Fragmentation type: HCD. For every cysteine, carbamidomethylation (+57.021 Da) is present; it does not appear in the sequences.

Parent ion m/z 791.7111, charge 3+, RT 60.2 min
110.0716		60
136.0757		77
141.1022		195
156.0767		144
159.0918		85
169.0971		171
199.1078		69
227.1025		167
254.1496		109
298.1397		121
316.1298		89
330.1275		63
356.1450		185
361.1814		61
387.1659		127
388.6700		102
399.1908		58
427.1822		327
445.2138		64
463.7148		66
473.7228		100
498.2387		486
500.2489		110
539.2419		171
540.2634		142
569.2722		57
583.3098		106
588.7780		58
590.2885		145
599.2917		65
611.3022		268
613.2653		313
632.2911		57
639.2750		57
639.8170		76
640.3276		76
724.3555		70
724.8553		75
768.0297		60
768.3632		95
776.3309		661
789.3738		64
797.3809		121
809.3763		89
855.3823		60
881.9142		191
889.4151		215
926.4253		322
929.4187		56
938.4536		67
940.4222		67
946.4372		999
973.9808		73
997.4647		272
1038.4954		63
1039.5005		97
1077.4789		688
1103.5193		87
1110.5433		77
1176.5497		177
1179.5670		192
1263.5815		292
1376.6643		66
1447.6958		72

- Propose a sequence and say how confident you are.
  APEEAIWEALSVMGLYDGREH
Match probability: 0.98

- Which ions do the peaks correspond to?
  110.0716 immonium H, 136.0757 immonium Y, 141.1022 a2, 156.0767 y1, 159.0918 immonium W, 169.0971 b2, 199.1078 int(PE-CO), 227.1025 int(PE), 298.1397 b3, 316.1298 int(WE), 330.1275 int(EEA), 356.1450 int(PEE), 387.1659 int(WEA), 388.6700 y6^2, 427.1822 b4, 445.2138 y7^2, 473.7228 y8^2, 498.2387 y4, 500.2489 int(EAIW), 539.2419 y9^2, 540.2634 int(PEEAI), 583.3098 a6, 588.7780 y10^2, 611.3022 b6, 613.2653 y5, 632.2911 y11^2, 724.3555 y13^2, 724.8553 y13^2 13C, 768.0297 y20^3, 768.3632 y20^3 13C, 776.3309 y6, 797.3809 b7, 881.9142 y15^2, 889.4151 y7, 926.4253 b8, 929.4187 y8-NH3, 938.4536 y16^2, 946.4372 y8, 973.9808 y17^2, 997.4647 b9, 1038.4954 y18^2, 1077.4789 y9, 1110.5433 b10, 1176.5497 y10, 1179.5670 b11-H2O, 1263.5815 y11, 1376.6643 y12, 1447.6958 y13